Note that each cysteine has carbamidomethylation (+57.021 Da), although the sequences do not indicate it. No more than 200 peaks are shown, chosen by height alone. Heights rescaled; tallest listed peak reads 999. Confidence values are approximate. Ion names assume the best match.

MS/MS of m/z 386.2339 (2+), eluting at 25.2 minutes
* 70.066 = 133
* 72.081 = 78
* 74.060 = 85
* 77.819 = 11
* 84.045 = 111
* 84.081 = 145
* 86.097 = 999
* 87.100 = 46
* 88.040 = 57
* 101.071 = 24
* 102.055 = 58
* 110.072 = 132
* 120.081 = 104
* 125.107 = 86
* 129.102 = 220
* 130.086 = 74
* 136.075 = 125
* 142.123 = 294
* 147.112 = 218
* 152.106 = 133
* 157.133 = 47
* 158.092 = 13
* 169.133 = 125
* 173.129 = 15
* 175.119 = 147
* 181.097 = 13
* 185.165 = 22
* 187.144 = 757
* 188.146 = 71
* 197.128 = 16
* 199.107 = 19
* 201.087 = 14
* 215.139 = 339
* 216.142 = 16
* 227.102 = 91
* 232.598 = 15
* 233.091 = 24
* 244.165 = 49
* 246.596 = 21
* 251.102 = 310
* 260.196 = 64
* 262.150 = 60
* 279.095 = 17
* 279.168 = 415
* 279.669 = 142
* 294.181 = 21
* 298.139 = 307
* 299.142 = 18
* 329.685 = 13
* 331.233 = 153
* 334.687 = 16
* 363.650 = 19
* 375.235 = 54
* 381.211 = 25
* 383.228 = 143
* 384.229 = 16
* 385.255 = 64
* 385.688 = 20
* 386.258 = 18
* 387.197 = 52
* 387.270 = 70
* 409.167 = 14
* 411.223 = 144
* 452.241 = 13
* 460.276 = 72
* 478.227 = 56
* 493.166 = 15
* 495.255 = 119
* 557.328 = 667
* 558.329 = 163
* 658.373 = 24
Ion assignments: y1 (147.112), y2 (260.196), y3 (331.233), y4 (460.276), y5 (557.328), y5^2 (279.168), y6 (658.373), b2 (215.139), y1-H2O (129.102), y1-NH3 (130.086), b2-H2O (197.128), b3-H2O (294.181), a2 (187.144), int. TP-H2O (181.097), int. TP (199.107), int. EA (201.087), int. PE (227.102), int. PEA (298.139), int. PEAI (411.223), P immonium (70.066), T immonium (74.060), E-H2O immonium (84.045), K-NH3 immonium (84.081), L/I immonium (86.097), E immonium (102.055), L/I immonium M+1 (87.100), a2 M+1 (188.146), b2 M+1 (216.142), y5^2 M+1 (279.669), int. PEA M+1 (299.142), y5 M+1 (558.329)
What it could be:
- LTPEAIK (confidence 0.98)
Theoretical neutral mass: 770.4538 Da; Error: -0.7 ppm; Cleavages seen: 6 of 6; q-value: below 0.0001; Observed mass: 770.453 Da

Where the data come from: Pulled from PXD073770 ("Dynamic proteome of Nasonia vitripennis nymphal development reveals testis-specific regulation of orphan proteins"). Sample: Nasonia vitripennis. Protein cleavage by trypsin. Run on Q Exactive HF.